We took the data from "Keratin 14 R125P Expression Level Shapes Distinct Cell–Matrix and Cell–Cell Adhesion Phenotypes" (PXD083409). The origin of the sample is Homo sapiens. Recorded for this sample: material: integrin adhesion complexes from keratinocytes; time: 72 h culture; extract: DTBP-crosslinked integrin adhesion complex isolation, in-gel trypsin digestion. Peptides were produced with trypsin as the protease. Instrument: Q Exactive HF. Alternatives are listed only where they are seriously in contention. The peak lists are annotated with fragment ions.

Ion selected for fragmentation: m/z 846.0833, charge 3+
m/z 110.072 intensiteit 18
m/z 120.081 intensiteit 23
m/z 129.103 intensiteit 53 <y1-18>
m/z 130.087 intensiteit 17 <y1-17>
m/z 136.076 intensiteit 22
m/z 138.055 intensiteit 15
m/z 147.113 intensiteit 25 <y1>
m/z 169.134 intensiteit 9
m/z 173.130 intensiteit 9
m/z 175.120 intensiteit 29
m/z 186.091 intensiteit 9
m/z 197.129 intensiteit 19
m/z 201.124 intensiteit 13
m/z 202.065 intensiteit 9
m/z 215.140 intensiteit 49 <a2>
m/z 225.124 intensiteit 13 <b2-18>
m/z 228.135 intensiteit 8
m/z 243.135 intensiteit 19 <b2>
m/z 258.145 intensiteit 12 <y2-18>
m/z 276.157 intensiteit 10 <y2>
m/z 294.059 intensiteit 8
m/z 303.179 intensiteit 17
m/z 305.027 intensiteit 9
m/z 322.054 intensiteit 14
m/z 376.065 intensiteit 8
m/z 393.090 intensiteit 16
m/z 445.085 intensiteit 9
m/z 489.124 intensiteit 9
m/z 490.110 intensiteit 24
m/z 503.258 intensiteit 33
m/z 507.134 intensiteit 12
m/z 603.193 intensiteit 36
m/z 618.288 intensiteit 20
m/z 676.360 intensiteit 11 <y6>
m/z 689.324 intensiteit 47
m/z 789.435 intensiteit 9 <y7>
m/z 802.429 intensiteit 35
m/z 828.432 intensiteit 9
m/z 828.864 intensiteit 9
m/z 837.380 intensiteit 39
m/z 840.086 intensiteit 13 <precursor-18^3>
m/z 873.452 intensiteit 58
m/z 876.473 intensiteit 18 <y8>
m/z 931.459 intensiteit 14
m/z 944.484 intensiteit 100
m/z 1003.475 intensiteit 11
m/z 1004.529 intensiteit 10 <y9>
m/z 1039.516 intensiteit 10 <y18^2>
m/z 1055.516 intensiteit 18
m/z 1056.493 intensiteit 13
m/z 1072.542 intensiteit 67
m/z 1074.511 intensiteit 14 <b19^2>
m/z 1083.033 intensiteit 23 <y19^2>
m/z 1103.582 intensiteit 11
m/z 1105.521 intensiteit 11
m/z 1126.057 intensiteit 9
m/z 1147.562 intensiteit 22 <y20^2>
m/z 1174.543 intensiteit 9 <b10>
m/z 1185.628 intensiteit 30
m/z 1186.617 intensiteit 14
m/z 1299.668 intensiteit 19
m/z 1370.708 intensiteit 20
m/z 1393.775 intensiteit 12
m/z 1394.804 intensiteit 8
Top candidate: ELESSEDRLDKTEQSLASELEK [almost certain]
Modified residues: none | Molecular formula: C104H174N28O45 | Monoisotopic mass: 2535.2188 Da | Mass error: +3.7 ppm | Matched intensity: 26% | Backbone bonds with an ion: 11 of 21 | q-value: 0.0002 | Protein: Leucine zipper protein 1 (LUZP1, Q86V48) | Protein positions: 164-185 | Species: Homo sapiens | Precursor neutral mass: 2535.228 Da